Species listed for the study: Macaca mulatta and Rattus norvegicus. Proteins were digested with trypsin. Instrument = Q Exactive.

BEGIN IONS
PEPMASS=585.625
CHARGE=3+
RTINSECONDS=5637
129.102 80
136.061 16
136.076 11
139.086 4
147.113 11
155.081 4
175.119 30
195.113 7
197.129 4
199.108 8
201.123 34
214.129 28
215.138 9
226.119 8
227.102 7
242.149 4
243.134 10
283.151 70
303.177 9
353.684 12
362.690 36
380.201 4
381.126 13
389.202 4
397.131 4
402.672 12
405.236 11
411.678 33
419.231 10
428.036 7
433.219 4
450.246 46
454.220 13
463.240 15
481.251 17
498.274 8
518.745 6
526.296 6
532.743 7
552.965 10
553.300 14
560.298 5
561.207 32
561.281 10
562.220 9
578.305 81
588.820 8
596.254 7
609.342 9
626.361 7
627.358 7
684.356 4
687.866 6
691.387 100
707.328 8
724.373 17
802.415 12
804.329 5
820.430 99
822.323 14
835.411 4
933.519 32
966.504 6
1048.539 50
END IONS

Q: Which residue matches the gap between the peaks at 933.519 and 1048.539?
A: The two peaks differ by 115.020; this matches aspartate (D), residue mass 115.027.

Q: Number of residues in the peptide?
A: Its length is 14 residues.

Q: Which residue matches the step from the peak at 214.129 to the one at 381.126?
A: Gap 166.997: serine (S) with phosphorylation, residue mass 166.998.

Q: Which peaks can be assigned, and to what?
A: 175.119 [y(1) +R] | 303.177 [y(2) +Q] | 450.246 [y(3) +F] | 578.305 [y(4) +Q] | 691.387 [y(5) +I] | 820.430 [y(6) +E] | 933.519 [y(7) +I] | 1048.539 [y(8) +D] | 588.820 [y(9)++ +K] | 687.866 [y(11)++ +PT] | 214.129 [b(2) +RG] | 381.126 [b(3) +S(+79.97)] | 707.328 [b(6) +PTK] | 411.678 [b(7)++ +D] | 532.743 [b(9)++ +IE] | 433.219 [y(3)-NH3] | 561.281 [y(4)-NH3] | 802.415 [y(6)-H2O] | 283.151 [b(3)-H3PO4] | 380.201 [b(4)-H3PO4] | 481.251 [b(5)-H3PO4] | 609.342 [b(6)-H3PO4] | 724.373 [b(7)-H3PO4] | 362.690 [b(7)-H3PO4++] | 402.672 [b(7)-H2O++] | 419.231 [b(8)-H3PO4++] | 966.504 [b(9)-H3PO4] | 552.965 [p-H3PO4+++] | 199.108 [int PT] | 215.138 [int IE-CO] | 242.149 [int IQ] | 243.134 [int IE] | 684.356 [int PTKDIE] | 553.300 [p-H3PO4+++ isotope]

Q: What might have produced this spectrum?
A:
- RGS(+79.97)PTKDIEIQFQR | confident

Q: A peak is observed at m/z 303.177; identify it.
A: It is y(2) at m/z 303.177: the last 2 residues (QR), charge 1+.

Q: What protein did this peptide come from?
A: TIAM Rac1 associated GEF 2 (EGK_15234, G7MQ27, Macaca mulatta), residues 1605 to 1618 (shared; other genes: 1).